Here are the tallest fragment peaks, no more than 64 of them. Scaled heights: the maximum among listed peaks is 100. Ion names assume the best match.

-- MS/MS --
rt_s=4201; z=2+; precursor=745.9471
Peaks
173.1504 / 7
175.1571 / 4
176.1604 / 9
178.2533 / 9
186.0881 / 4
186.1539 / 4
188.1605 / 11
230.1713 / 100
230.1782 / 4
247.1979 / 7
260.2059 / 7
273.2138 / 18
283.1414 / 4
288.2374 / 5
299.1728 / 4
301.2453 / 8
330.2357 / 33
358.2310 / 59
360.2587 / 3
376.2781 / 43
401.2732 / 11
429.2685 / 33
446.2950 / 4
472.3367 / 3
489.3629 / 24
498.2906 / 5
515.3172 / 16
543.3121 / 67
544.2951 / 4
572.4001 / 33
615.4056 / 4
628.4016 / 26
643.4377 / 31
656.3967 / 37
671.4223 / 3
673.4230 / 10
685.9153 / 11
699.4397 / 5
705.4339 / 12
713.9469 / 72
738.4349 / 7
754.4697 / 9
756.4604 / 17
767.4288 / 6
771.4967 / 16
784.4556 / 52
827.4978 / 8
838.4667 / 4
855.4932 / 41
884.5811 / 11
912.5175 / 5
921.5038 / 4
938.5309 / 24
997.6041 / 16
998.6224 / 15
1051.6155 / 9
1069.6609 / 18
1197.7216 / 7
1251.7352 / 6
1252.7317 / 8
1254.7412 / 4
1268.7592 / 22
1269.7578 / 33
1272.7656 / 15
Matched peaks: 376.2781 y1; 489.3629 y2; 358.2310 b1; 429.2685 b2; 543.3121 b3; 656.3967 b4; 784.4556 b5; 855.4932 b6; 472.3367 y2-NH3; 572.4001 y3-CH4SO; 643.4377 y4-CH4SO; 771.4967 y5-CH4SO; 884.5811 y6-CH4SO; 998.6224 y7-CH4SO; 1069.6609 y8-CH4SO; 767.4288 b5-NH3; 838.4667 b6-NH3; 938.5309 b7-CH4SO; 1051.6155 b8-CH4SO; 330.2357 a1; 401.2732 a2; 515.3172 a3; 628.4016 a4; 756.4604 a5; 827.4978 a6; 713.9469 parent-CH4SO²⁺; 299.1728 int ANL; 230.1713 intact tag
Candidate: [TMT6plex]-QANLQAM[Oxidation]IK[TMT6plex]
Match probability: 99%
Other possibilities: none close
Molecular formula: C59[13C]8H117N15[15N]2O18S; Monoisotopic mass: 1489.8692 Da; Error: +7.0 ppm; Bonds covered: 8 of 8; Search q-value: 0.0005; Source protein: DNA-directed RNA polymerase subunit beta' (rpoC, Q250N9); Protein's organism: Desulfitobacterium hafniense

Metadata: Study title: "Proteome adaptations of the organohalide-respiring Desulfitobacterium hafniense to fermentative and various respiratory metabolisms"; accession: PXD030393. Sampled organism(s): Desulfitobacterium hafniense DCB-2. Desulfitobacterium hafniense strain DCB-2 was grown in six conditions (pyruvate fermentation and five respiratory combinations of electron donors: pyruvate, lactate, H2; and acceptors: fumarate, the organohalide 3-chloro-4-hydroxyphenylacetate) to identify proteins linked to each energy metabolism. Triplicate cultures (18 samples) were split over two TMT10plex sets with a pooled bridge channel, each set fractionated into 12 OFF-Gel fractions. The sample: strain: DCB-2; material: cells; extract: OFF-Gel peptide fraction; fraction: 12. Digestion of the proteins employed trypsin. Instrument and fragmentation method: Orbitrap Fusion Lumos, HCD.